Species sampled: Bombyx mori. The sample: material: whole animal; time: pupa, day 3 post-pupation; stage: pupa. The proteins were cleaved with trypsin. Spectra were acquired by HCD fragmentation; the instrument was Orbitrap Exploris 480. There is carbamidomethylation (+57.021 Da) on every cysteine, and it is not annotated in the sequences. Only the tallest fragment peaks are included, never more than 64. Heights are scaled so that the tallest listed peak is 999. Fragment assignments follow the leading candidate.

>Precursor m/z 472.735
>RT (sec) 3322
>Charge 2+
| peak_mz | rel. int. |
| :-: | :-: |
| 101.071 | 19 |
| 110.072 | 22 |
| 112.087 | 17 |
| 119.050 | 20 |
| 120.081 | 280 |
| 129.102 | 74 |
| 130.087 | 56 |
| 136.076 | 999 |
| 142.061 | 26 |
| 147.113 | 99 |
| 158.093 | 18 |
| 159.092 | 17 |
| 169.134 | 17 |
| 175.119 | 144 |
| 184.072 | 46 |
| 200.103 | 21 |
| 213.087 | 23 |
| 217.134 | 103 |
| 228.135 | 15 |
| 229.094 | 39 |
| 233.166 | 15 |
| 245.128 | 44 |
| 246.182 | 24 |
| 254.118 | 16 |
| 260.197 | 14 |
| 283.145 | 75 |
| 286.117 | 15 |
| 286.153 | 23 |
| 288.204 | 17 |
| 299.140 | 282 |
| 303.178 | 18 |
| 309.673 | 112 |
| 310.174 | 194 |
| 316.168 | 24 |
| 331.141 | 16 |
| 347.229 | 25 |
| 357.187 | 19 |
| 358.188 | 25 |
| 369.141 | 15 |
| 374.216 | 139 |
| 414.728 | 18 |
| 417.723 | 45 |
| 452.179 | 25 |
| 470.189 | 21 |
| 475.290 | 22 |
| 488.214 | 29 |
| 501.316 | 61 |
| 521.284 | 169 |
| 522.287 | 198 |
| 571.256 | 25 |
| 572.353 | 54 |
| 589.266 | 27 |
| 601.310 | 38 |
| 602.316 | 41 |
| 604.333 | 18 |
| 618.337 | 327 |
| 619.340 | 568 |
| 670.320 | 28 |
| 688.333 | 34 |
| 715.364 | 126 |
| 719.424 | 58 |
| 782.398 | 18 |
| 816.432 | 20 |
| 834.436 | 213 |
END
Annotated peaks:
mz,ion
175.119,y1
303.178,y2
374.216,y3
521.284,y4
618.337,y5
309.673,y5 2+
571.256,b4
158.093,y1-NH3
286.153,y2-NH3
357.187,y3-NH3
601.310,y5-NH3
299.140,a2
200.103,internal AQ
217.134,internal PF-CO
245.128,internal PF
316.168,internal PFA
101.071,Imm-Q
112.087,Imm-R-NH3
120.081,Imm-F
136.076,Imm-Y
Sequence: YYPFAQR (0.99)
Elemental formula: C46H61N11O11 | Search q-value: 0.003 | Observed mass: 943.455 Da | Specificity: one end was not made by the enzyme